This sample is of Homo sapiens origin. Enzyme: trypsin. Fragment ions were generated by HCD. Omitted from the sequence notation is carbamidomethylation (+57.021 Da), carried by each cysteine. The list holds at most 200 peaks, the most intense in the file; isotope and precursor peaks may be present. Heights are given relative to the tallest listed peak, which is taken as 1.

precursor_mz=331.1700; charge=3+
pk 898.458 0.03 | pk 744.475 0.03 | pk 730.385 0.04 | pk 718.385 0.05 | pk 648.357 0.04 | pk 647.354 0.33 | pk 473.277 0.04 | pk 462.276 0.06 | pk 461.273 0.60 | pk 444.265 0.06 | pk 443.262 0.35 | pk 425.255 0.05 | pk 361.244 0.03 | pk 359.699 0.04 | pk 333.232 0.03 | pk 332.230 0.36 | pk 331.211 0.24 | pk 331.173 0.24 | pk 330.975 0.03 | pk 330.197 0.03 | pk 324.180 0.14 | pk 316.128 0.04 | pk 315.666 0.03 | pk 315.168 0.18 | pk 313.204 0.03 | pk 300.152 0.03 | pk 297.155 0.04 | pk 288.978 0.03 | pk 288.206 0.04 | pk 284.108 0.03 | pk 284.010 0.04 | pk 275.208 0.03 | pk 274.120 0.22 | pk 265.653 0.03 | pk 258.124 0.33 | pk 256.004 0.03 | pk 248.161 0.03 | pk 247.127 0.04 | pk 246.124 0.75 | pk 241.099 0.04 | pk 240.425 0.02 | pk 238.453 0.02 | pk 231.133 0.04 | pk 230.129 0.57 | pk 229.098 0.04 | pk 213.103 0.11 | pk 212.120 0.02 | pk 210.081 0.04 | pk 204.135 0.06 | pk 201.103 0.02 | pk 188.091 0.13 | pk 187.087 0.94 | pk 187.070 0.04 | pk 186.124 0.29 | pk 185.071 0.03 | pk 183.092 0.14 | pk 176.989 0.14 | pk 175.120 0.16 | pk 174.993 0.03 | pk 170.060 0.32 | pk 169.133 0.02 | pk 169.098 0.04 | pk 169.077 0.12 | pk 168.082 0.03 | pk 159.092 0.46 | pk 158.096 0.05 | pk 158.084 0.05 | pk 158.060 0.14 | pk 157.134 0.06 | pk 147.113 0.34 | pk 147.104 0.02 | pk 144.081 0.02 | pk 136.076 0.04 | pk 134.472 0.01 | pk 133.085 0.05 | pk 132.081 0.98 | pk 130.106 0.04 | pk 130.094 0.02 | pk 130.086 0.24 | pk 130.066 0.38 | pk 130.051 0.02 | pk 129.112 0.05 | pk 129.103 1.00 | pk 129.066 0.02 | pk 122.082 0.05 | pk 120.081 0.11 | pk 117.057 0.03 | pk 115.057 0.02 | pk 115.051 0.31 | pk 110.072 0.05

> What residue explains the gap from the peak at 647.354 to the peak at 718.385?
The gap amounts to 71.031; the matching residue is alanine (A) at residue mass 71.037.

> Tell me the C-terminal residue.
K, lysine.

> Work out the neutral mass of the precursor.
Neutral mass = 3 × (m/z − 1.00728) = 990.488 Da.

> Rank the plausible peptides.
SWAWEGKK (0.90)

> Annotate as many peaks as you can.
- 147.113: y(1)
- 275.208: y(2)
- 461.273: y(4)
- 647.354: y(5)
- 324.180: y(5)^2
- 718.385: y(6)
- 359.699: y(6)^2
- 274.120: b(2)
- 129.103: y(1)-H2O
- 130.086: y(1)-NH3
- 443.262: y(4)-H2O
- 246.124: a(2)
- 331.173: precursor^3
- 297.155: internal EGK-H2O
- 315.168: internal EGK
- 159.092: imm W
- 247.127: a(2) 13C
- 444.265: y(4)-H2O 13C
- 462.276: y(4) 13C
- 648.357: y(5) 13C

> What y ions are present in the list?
y1, y2, y4, y5 and y6.

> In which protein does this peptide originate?
Gamma-aminobutyric acid receptor subunit alpha-3 (GABRA3, P34903), residues 366 to 373.

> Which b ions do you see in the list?
b2.

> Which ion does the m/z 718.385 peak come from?
m/z 718.385 corresponds to y(6), i.e. the last 6 residues (AWEGKK), charge 1+.